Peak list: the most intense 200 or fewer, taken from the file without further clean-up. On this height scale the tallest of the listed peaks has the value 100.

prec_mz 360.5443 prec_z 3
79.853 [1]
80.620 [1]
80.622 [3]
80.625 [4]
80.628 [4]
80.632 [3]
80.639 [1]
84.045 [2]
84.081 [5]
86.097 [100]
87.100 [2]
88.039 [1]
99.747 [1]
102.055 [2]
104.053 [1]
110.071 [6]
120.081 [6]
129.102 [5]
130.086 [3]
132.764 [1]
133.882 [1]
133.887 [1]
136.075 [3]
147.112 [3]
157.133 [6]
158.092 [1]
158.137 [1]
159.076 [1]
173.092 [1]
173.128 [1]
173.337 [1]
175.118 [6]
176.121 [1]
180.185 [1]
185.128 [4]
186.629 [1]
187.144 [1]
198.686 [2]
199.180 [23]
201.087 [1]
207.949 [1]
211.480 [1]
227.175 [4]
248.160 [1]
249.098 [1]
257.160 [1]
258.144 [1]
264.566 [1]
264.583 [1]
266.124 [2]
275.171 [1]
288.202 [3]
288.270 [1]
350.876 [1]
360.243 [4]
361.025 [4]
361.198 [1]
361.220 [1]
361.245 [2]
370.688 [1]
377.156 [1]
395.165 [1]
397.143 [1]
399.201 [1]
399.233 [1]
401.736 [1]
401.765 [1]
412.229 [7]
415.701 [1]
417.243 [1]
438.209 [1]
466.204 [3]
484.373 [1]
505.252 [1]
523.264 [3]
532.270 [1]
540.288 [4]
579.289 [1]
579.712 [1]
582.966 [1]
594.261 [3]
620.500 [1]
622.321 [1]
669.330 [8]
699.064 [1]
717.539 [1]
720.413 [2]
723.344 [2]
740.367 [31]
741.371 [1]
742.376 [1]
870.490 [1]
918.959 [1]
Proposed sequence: LLIAEQHQK
P(correct): 99%
Monoisotopic mass: 1078.6135 Da; Share of listed intensity explained: 72%; From protein: PHB domain-containing protein (A0A5K4F2M4); Precursor neutral mass: 1078.611 Da
Interpreted peaks: immonium E-H2O 84.05 | immonium K-NH3 84.08 | immonium L/I 86.10 | immonium L/I isotope 87.10 | immonium E 102.06 | immonium H 110.07 | y1-H2O 129.10 | y1-NH3 130.09 | y1 147.11 | int IA-CO 157.13 | int IA-CO isotope 158.14 | int AE-CO 173.09 | int IA 185.13 | a2 199.18 | int AE 201.09 | b2 227.18 | y2-H2O 257.16 | y2-NH3 258.14 | int QH 266.12 | y2 275.17 | y6 2+ 370.69 | int EQH-H2O 377.16 | int EQH 395.17 | y3 412.23 | int AEQH 466.20 | y4-NH3 523.26 | y4 540.29 | y5 669.33 | y6-NH3 723.34 | y6 740.37 | y6 isotope 741.37 | y6 2nd isotope 742.38

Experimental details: The sample was sourced from Schistosoma mansoni. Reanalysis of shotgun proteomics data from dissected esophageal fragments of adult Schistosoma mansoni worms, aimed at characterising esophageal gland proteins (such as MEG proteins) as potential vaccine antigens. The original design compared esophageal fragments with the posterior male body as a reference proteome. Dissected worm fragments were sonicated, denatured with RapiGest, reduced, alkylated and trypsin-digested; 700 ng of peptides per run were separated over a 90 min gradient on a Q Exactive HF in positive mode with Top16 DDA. Conditions of this sample: material: esophageal fragment of adult worm; time: adult, 45 days after mouse infection. Protein digestion was performed with trypsin. MS/MS acquired on Q Exactive HF.